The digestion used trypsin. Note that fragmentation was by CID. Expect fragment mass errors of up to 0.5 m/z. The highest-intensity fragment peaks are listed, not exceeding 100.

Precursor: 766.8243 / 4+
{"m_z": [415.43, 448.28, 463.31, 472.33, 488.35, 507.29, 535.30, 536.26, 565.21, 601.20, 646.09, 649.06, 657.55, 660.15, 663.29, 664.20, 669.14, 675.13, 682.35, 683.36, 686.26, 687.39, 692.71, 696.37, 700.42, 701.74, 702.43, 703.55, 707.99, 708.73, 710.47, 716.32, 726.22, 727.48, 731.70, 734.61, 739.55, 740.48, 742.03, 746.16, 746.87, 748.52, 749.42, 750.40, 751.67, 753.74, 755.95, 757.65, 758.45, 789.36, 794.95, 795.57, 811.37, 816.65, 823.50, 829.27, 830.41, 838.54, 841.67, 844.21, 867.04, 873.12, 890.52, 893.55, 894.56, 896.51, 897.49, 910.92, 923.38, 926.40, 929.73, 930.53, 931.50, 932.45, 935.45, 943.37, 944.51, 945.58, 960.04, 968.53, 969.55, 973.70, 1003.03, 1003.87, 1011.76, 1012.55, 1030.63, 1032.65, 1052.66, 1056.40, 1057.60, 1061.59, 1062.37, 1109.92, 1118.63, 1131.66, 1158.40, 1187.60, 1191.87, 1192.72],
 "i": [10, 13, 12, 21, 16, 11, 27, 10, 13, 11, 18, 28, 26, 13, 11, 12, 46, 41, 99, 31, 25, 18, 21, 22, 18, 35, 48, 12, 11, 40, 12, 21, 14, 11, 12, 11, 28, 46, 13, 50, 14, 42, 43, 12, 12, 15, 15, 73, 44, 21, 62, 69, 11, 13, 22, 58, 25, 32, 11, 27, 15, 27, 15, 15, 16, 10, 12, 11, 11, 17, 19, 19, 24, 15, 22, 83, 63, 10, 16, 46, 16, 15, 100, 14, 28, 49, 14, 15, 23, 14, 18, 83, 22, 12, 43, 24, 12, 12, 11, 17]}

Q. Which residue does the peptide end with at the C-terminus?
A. K = lysine.

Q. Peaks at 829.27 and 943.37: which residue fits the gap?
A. gap=114.10; residue=asparagine (N); residue mass=114.04

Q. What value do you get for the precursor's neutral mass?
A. 3063.268 Da, i.e. (m/z − 1.00728) × 4.

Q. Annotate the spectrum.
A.
448.28 y4
535.30 y5 +S
682.35 y6 +F
829.27 y7 +F
943.37 y8 +N
794.95 y14^2
910.92 b16^2
968.53 b17^2 +D
1061.59 b19^2 +SV
1118.63 b20^2 +N
746.16 b20^3
1191.87 b21^2 +F
675.13 b18^3 or b12^2
1003.03 y26^3 or b18-H2O^2
536.26 y5 iso1
683.36 y6 iso1
830.41 y7 iso1
944.51 y8 iso1

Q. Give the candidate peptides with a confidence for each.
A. GEQEETKDDNDSKDDNDSVNFFSSVDK
Posterior probability: 99%
Other contenders: -